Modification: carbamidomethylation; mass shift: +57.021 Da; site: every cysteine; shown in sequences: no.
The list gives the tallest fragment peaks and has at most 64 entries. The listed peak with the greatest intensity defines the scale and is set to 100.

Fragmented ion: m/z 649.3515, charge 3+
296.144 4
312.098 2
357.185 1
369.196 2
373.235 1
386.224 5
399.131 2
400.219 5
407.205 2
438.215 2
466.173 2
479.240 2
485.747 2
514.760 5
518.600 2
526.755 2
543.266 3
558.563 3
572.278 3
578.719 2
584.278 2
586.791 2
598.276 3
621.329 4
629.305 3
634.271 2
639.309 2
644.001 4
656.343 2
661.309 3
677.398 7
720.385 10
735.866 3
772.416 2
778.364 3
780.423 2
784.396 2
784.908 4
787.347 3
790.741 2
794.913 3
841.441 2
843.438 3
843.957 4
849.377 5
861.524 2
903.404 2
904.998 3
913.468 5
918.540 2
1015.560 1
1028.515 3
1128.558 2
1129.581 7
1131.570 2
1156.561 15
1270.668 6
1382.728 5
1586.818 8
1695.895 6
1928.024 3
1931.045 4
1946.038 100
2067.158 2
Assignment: HLKPHWNDGAILGFVNK
Reliability: confident, 99%
Modified residues: none; Source protein: Signal transducer and activator of transcription 5B (STAT5B, P51692); Position in protein: 584-600; Species: Homo sapiens; Order taken from the database: H5-W6, N16-K17
Assignments:
400.219  b6²⁺
514.760  b8²⁺
543.266  b9²⁺
677.398  y6
720.385  b13²⁺
735.866  y13²⁺
784.396  y14²⁺
784.908  b14-H2O²⁺
843.438  b15²⁺
861.524  y8
904.998  y16²⁺
913.468  b7
918.540  y9
1015.560  y10-H2O
1028.515  b8
1129.581  y11-H2O
1156.561  b10
1382.728  b12
1586.818  b14
1695.895  y15
1946.038  parent

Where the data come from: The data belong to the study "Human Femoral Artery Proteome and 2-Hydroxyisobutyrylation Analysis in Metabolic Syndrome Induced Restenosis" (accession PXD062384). Organism(s): Homo sapiens. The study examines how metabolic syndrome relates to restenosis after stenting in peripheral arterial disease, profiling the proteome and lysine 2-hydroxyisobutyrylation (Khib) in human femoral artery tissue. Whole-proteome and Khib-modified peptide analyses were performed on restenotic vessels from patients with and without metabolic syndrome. Proteins were cut into peptides with trypsin. The mass spectrometer was timsTOF Pro. Charge deconvolution was applied to those fragments whose charge was readable.